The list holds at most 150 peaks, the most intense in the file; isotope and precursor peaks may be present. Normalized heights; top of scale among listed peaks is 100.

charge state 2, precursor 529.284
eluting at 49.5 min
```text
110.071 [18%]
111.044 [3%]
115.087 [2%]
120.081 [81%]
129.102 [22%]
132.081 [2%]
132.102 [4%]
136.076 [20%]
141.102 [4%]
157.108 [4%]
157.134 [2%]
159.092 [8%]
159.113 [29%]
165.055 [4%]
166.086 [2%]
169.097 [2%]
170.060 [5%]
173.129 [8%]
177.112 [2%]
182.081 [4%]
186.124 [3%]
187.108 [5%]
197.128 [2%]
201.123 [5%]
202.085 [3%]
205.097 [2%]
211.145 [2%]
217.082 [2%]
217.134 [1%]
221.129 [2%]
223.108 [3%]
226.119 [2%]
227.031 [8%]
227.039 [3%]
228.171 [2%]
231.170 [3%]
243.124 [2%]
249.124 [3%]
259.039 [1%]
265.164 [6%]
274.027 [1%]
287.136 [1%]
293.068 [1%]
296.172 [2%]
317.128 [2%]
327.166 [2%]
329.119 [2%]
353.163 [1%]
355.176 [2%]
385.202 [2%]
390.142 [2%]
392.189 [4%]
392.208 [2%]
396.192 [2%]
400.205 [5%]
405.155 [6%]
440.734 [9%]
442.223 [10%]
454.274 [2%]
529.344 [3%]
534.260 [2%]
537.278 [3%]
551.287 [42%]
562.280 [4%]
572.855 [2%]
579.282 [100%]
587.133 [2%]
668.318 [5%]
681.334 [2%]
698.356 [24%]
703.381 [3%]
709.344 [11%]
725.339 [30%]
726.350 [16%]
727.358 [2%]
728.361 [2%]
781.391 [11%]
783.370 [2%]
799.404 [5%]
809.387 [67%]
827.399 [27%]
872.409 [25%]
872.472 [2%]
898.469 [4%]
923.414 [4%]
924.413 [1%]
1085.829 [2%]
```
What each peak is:
mz,ion
132.102,y1
231.170,y2
385.202,b3
442.223,b4
579.282,b5
827.399,b7
809.387,b7-H2O
551.287,a5
799.404,a7
173.129,int(TV-CO)
201.123,int(TV)
221.129,int(FT-CO)
249.124,int(FT)
110.071,imm. H
120.081,imm. F
Proposed peptide: RPMGHFTVL
Certainty: probable
Alternative assignments: -
Mods: none
Molecular formula: C48H76N14O11S
Share of listed intensity explained: 51%
Cleavages seen: 5 of 8
Source protein: Paraneoplastic antigen-like protein 6A (PNMA6A, P0CW24)
Protein positions: 44-52
Order taken from the database: R1-M3, F6-T7

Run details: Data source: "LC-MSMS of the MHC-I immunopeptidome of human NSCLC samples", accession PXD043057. Sample: Homo sapiens. Conditions of this sample: material: lung tumor tissue; clinical group: non-small cell lung carcinoma; extract: MHC class I immunoprecipitation (W6/32), eluted peptides. Undigested sample; no protease applied. MS used: orbitrap.